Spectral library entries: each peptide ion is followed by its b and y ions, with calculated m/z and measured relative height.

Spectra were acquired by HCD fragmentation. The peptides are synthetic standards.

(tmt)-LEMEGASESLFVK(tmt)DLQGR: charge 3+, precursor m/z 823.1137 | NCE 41
175.119,170 [y1]
232.140,110 [y2]
343.254,420 [b1]
360.199,70 [y3]
472.297,430 [b2]
473.283,1000 [y4]
522.822,50 [y7++]
588.310,170 [y5]
596.356,40 [y8++]
603.337,190 [b3]
696.414,40 [y10++]
732.380,180 [b4]
789.401,240 [b5]
860.439,220 [b6]
868.481,60 [y14++]
945.568,70 [y6]
947.471,90 [b7]
998.029,50 [b14++]
998.522,80 [y16++]
1044.636,90 [y7]
1076.513,50 [b8]
1163.545,90 [b9]
1191.705,70 [y8]
1276.629,60 [b10]

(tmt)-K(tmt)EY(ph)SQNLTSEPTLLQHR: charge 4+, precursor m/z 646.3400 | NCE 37
175.119,180 [y1]
277.164,20 [y4++]
294.218,40 [b1++]
312.178,80 [y2]
333.706,20 [y5++]
358.739,70 [b2++]
384.230,20 [y6++]
432.756,180 [y7++]
440.236,160 [y3]
480.254,100 [b3++]
523.770,170 [b4++]
553.320,300 [y4]
587.428,20 [b1]
587.799,250 [b5++]
644.821,1000 [b6++]
647.859,70 [y11++]
666.405,210 [y5]
701.363,240 [b7++]
751.886,30 [b8++]
767.452,200 [y6]
795.402,20 [b9++]
859.924,30 [b10++]
864.505,600 [y7]
993.548,40 [y8]
1080.580,110 [y9]
1181.627,30 [y10]

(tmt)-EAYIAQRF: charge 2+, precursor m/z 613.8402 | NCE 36
166.086,90 [y1]
322.187,50 [y2]
359.213,290 [b1]
399.219,10 [y6++]
430.250,320 [b2]
450.246,40 [y3]
521.283,110 [y4]
531.301,240 [b7++]
593.313,1000 [b3]
634.367,90 [y5]
706.397,820 [b4]
777.434,560 [b5]
797.430,140 [y6]
868.468,430 [y7]
905.493,200 [b6]

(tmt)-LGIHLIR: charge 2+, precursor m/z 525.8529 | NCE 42
175.119,910 [y1]
288.203,90 [y2]
325.713,810 [b4++]
326.219,220 [y5++]
343.254,170 [b1]
382.255,130 [b5++]
400.276,370 [b2]
401.287,130 [y3]
438.797,20 [b6++]
513.360,1000 [b3]
538.346,80 [y4]
650.419,610 [b4]
651.430,190 [y5]
708.452,190 [y6]
763.503,130 [b5]

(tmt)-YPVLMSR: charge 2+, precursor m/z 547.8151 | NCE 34
175.119,300 [y1]
262.151,40 [y2]
351.702,10 [y6++]
393.234,670 [b1]
490.286,20 [b2]
506.276,40 [y4]
589.355,250 [b3]
605.344,20 [y5]
702.397,1000 [y6]
833.479,190 [b5]
920.511,110 [b6]